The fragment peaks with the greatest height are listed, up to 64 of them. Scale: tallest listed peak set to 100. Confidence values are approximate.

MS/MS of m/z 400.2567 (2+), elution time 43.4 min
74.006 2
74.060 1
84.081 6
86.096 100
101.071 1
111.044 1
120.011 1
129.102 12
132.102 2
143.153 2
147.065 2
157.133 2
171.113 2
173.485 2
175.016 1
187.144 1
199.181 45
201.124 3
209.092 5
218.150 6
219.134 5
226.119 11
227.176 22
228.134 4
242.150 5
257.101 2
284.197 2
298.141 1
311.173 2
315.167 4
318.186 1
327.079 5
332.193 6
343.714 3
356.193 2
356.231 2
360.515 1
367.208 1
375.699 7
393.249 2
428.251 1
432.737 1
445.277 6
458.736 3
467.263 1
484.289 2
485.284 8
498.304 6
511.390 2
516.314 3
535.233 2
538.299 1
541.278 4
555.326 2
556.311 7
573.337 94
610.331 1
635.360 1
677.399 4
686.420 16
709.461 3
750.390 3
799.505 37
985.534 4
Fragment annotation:
y2 +KA: 218.150
y3 +N: 332.193
y4 +L: 445.277
y5 +A: 516.314
y6 +G: 573.337
y7 +L: 686.420
y7^2+: 343.714
b2 +LL: 227.176
b3 +G: 284.197
y2-NH3: 201.124
y3-NH3: 315.167
y4-NH3: 428.251
y6-NH3: 556.311
a2: 199.181
parent: 799.505
int(LG): 171.113
int(LN): 228.134
int(LGA): 242.150
int(GALN): 356.193
int(LNK): 356.231
Imm-K-NH3: 84.081
Imm-L/I: 86.096
Top hit: LLGALNKA
Chance of being right: 99%
Monoisotopic mass: 798.4963 Da
Intensity explained: 75%
Protein match: Protocadherin gamma-C3 (PCDHGC3, Q9UN70)
Taxon: Homo sapiens
Precursor neutral mass: 798.499 Da
Order taken from the database: K7-A8

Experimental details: Origin (species): Homo sapiens. Sample details: run type: fraction series; strain: SK-N-MC expressing HLA-A*02:01; material: cells; health: Ewing sarcoma; treatment: untreated; extract: HLA class I peptides (bb7.2 immunoprecipitation); fraction: 6. The peptides were not produced by a protease digestion step. Mass spectrometer: Orbitrap Fusion.